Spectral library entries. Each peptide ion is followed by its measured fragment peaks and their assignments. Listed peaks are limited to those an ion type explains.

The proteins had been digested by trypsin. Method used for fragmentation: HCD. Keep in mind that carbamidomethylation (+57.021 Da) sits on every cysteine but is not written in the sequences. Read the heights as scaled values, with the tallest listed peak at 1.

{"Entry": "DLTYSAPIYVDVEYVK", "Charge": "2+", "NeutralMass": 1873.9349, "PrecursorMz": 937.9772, "ions": {"201.123": [0.506, "a2+"], "229.119": [0.439, "b2+"], "282.180": [0.092, "internal API"], "312.157": [0.627, "b3-H2O+"], "330.167": [0.340, "b3+"], "374.209": [0.154, "internal PIY"], "475.220": [0.127, "b4-H2O+"], "637.360": [0.183, "y5+"], "752.379": [0.161, "y6+"], "851.448": [0.151, "y7+"], "1014.517": [0.304, "y8+"], "1224.659": [1.000, "y10+"], "1295.695": [0.251, "y11+"], "1382.716": [0.228, "y12+"], "1545.762": [0.093, "y13+"]}}
Estimated confidence: 99%

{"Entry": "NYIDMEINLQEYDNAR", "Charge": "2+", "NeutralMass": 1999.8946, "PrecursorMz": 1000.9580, "ions": {"175.119": [0.130, "y1+"], "200.140": [0.045, "internal IN-CO"], "228.134": [0.043, "internal IN"], "229.119": [0.060, "internal ID"], "246.157": [0.088, "y2+"], "250.119": [1.000, "a2+"], "261.090": [0.074, "b2-NH3+"], "278.114": [0.675, "b2+"], "360.201": [0.273, "y3+"], "373.184": [0.035, "b3-H2O+"], "374.171": [0.092, "b3-NH3+"], "376.117": [0.101, "internal DME"], "391.199": [0.389, "b3+"], "475.223": [0.155, "y4+"], "488.214": [0.040, "b4-H2O+"], "489.201": [0.173, "b4-NH3+"], "506.226": [0.172, "b4+"], "637.266": [0.055, "b5+"], "638.287": [0.219, "y5+"], "750.310": [0.038, "y6-NH3+"], "766.309": [0.108, "b6+"], "767.328": [0.304, "y6+"], "878.359": [0.142, "y7-NH3+"], "895.394": [0.395, "y7+"], "1008.476": [0.271, "y8+"], "1105.489": [0.112, "y9-NH3+"], "1122.519": [0.641, "y9+"], "1218.573": [0.051, "y10-NH3+"], "1235.604": [0.474, "y10+"], "1347.612": [0.070, "y11-NH3+"], "1364.649": [0.406, "y11+"], "1495.687": [0.281, "y12+"], "1593.692": [0.085, "y13-NH3+"], "1610.722": [0.688, "y13+"], "1723.812": [0.186, "y14+"]}}
Estimated confidence: 99%